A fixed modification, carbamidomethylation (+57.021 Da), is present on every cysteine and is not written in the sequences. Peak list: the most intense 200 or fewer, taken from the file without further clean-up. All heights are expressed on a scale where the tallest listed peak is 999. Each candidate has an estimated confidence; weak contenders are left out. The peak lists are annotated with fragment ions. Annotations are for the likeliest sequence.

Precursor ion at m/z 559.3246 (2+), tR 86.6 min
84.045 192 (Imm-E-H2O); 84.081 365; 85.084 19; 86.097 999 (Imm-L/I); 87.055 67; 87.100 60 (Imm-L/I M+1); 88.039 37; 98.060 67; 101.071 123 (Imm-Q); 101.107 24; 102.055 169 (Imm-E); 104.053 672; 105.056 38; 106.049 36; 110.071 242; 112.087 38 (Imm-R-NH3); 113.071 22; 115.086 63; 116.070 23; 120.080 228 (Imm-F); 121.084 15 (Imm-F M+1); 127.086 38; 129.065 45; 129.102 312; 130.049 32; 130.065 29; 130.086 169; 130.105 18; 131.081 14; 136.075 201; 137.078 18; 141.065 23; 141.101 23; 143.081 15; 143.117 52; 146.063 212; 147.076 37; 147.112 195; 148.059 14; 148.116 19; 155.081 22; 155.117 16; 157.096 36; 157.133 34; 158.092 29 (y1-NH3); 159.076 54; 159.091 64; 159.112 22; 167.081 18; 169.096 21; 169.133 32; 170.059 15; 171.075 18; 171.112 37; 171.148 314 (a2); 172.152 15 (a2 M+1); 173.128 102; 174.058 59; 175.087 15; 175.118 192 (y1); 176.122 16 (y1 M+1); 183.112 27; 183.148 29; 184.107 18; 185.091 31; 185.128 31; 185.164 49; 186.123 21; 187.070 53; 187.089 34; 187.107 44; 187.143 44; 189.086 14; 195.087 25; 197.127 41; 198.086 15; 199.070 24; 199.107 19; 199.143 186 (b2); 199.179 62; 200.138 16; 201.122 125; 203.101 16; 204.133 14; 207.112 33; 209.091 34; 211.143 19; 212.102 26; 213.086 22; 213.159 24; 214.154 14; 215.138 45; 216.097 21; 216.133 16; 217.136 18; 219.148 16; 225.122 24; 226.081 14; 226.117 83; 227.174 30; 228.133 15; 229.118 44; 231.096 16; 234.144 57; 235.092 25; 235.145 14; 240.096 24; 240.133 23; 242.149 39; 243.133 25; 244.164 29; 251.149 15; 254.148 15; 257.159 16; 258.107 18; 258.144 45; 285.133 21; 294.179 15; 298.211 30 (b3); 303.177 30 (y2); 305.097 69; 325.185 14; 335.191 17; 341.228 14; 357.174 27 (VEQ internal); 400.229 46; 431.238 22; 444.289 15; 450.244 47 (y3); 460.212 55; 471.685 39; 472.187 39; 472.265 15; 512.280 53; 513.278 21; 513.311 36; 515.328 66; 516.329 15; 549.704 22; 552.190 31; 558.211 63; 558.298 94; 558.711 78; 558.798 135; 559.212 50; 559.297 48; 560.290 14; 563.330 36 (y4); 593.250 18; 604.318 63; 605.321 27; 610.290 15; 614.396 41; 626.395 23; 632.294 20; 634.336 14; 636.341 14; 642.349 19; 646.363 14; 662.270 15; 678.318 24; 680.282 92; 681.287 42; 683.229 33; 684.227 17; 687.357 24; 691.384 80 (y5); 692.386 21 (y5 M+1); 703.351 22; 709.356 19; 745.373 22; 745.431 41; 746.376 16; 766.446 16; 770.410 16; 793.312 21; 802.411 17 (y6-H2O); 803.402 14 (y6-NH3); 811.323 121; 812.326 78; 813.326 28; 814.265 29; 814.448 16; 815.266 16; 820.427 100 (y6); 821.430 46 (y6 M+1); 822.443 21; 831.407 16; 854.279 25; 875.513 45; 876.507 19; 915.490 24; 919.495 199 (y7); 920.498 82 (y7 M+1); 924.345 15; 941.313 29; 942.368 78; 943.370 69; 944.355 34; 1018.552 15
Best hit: VVVEQLFQR (prob. 99%)
Modified residues: none
Chemical formula: C51H84N14O14
Theoretical neutral mass: 1116.6291 Da
Intensity explained: 30%
Bond coverage: 7 of 8
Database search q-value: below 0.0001
Species: Sparus aurata
Observed mass: 1116.635 Da
Residues the ladder does not order: none

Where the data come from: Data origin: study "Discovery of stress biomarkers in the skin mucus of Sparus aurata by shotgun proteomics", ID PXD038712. The sample under study is from Sparus aurata. Experimental condition: material: skin mucus; treatment: hypoxia. Enzymatic digestion was performed using trypsin. The data come from Q Exactive.